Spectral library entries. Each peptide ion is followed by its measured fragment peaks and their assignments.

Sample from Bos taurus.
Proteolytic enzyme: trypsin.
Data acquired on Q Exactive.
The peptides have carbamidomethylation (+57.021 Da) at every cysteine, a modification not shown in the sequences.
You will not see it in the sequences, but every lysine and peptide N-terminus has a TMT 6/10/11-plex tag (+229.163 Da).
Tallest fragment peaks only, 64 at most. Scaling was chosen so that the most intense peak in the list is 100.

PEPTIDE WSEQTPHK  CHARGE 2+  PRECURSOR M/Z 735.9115
102.056; 3% = E immonium
110.072; 22% = H immonium
112.087; 3%
133.043; 4%
136.076; 3%
138.055; 15%
156.124; 2%
157.134; 3%
158.093; 4%
158.130; 4%
168.066; 3%
173.150; 6%
175.119; 14%
175.156; 8%
186.153; 4%
188.160; 9%
204.087; 2%
207.125; 3% = internal-PH-CO
229.167; 3%
230.171; 100% = intact tag
235.119; 5% = internal-PH
248.181; 26%
272.136; 4%
376.276; 37% = y1+
388.256; 8% = a1+
390.200; 3%
416.250; 14% = b1+
453.265; 4%
477.325; 3%
503.282; 7% = b2+
513.336; 12% = y2+
604.329; 4% = a3+
609.388; 3%
610.389; 40% = y3+
632.326; 13% = b3+
649.353; 3%
657.345; 3%
675.829; 4%
676.330; 9%
686.366; 2%
711.438; 6% = y4+
713.898; 6%
714.387; 3%
726.894; 5%
727.411; 6%
732.390; 5% = a4+
760.384; 16% = b4+
817.410; 7%
822.483; 4%
833.437; 5% = a5+
839.492; 3% = y5+
843.418; 3% = b5-H2O+
861.432; 18% = b5+
968.544; 3% = y6+
969.364; 3%
1055.571; 10% = y7+
1095.544; 5% = b7+
1113.557; 3%
1241.657; 4%
1296.620; 3%
1311.545; 3%
1312.545; 7%
1313.629; 16%
1316.703; 9%
How sure: secure, 99%

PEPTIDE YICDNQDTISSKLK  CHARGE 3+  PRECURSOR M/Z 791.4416
101.072; 4% = Q immonium
110.072; 10%
120.081; 6%
133.043; 6% = C(cam) immonium
136.076; 7% = Y immonium
157.133; 4%
173.150; 6%
175.119; 4%
175.157; 10%
186.153; 5%
188.160; 9%
229.168; 4%
230.171; 100% = intact tag
248.181; 7%
276.043; 5%
304.043; 14%
328.061; 4%
365.239; 11% = a1+
376.276; 36% = y1+
393.234; 30% = b1+
402.193; 4%
403.199; 5%
419.071; 5%
423.813; 3% = y3++
467.330; 4% = y4++
473.332; 5%
478.323; 5% = a2+
488.092; 12%
489.361; 15% = y2+
506.105; 6%
506.318; 19% = b2+
510.846; 10% = y5++
567.391; 4% = y6++
617.912; 22% = y7++
649.392; 6%
666.346; 7% = b3+
763.412; 3%
764.418; 6%
781.376; 20% = b4+
785.439; 8% = parent-H2O+++
785.771; 13% = parent-NH3+++
796.479; 9% = y10++
846.625; 3% = y3+
864.564; 3%
893.461; 3%
895.417; 6% = b5+
933.653; 5% = y4+
934.001; 7% = y12++
942.492; 4% = b12++
980.493; 16%
990.546; 7% = y13++
999.526; 4%
1020.685; 15% = y5+
1023.481; 4% = b6+
1072.082; 5%
1078.708; 3%
1099.593; 5%
1107.599; 3%
1108.100; 15%
1108.599; 35%
1133.774; 4% = y6+
1138.506; 15% = b7+
1234.814; 3% = y7+
1239.556; 4% = b8+
How sure: secure, 99%